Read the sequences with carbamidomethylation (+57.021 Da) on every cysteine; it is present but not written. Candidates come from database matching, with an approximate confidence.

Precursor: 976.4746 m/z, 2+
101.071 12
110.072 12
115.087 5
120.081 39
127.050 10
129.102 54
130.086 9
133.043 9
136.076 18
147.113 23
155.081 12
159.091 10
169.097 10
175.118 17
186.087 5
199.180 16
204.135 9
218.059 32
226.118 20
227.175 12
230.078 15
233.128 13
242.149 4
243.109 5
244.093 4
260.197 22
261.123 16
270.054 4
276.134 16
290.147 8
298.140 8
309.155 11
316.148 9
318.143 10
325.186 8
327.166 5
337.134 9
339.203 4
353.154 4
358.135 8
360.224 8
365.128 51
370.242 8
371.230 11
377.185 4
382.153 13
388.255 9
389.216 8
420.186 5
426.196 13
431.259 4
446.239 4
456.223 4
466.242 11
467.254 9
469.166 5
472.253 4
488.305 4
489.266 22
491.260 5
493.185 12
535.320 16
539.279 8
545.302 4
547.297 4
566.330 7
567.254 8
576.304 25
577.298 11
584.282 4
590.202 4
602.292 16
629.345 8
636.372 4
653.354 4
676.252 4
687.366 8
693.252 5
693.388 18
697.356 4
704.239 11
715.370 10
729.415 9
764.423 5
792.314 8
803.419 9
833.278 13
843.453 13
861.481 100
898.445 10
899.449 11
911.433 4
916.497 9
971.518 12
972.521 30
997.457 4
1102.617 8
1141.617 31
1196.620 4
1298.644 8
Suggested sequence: CGFQNNEIQPAGTFQLK, almost certain, 99%
Explained intensity: 48% | Backbone bonds with an ion: 12 of 16 | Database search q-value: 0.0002 | Protein: Zinc finger protein zpr1 (NCU08507, Q7SC94) | Order not shown by the fragments: C1-G2, N5-E7, I8-Q9
Peak annotations: 861.48: y8; 129.10: y1-18; 365.13: b3; 120.08: imm F; 218.06: b2; 972.52: y9-17; 147.11: y1; 260.20: y2; 226.12: int. PAG; 693.39: y6; 535.32: y4; 602.29: int. PAGTFQ; 833.28: b7-17; 971.52: y9-18; 493.19: b4; 101.07: imm Q; 704.24: b6-17; 371.23: y3-17; 133.04: a1; 337.13: a3; 388.26: y3; 130.09: y1-17; 358.14: int. NNE; 1102.62: y10; 389.22: int. FQL; 370.24: y3-18; 764.42: y7; 327.17: int. PAGT; 590.20: b5-17; 636.37: y5; 339.20: int. IQP

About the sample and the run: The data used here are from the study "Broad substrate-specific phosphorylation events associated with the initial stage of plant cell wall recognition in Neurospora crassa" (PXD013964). The sample material stems from Neurospora crassa. Digestion protease: trypsin. Acquisition was done on Q Exactive.